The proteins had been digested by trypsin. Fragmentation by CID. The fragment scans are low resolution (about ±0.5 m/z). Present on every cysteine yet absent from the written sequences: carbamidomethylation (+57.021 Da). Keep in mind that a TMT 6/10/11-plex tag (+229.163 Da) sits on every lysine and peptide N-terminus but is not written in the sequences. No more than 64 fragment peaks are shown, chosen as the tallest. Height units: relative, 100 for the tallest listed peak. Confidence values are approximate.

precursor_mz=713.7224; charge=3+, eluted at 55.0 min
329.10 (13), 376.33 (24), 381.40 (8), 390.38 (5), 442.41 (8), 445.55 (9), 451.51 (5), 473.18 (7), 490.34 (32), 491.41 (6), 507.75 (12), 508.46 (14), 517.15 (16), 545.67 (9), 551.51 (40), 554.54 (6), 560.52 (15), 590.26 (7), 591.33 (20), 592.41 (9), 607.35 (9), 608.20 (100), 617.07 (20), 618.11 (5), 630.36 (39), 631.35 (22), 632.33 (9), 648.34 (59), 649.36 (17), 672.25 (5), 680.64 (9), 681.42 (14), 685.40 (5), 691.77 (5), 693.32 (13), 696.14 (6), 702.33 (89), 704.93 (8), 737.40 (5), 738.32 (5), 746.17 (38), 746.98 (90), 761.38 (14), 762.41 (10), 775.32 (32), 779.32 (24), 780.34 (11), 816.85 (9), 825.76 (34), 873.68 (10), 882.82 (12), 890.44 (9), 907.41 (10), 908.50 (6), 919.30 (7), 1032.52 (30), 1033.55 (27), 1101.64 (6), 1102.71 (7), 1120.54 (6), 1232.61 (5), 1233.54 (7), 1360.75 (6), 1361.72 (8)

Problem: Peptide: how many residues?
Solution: 15 residues in total.

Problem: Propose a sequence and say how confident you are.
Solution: PFDQTTISLQMGTNK
Confidence: firm, 99%
Other contenders: none found

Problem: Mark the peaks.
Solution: 376.33 [y1], 390.38 [y5++], 473.18 [y2-NH3], 490.34 [y2], 491.41 [y2 isotope], 507.75 [b7-H2O++], 551.51 [b8-H2O++], 554.54 [y8++], 560.52 [b8++], 591.33 [y3], 592.41 [y3 isotope], 617.07 [b9++], 630.36 [y4-H2O], 648.34 [y4], 649.36 [y4 isotope], 680.64 [b10++], 737.40 [b11-H2O++], 746.17 [b11++], 761.38 [y5-H2O], 775.32 [b12++], 779.32 [y5], 780.34 [y5 isotope], 825.76 [b13++], 873.68 [b14-H2O++], 882.82 [b14++], 890.44 [y6-NH3], 907.41 [y6], 908.50 [y6 isotope], 919.30 [b6], 1032.52 [b7], 1101.64 [b8-H2O], 1232.61 [b9], 1360.75 [b10]

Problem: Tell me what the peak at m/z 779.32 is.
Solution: m/z 779.32 = y5; the last 5 residues (MGTNK), charge 1+.

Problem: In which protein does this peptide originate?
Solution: Calponin-3 (CNN3, Q15417), residues 198 to 212.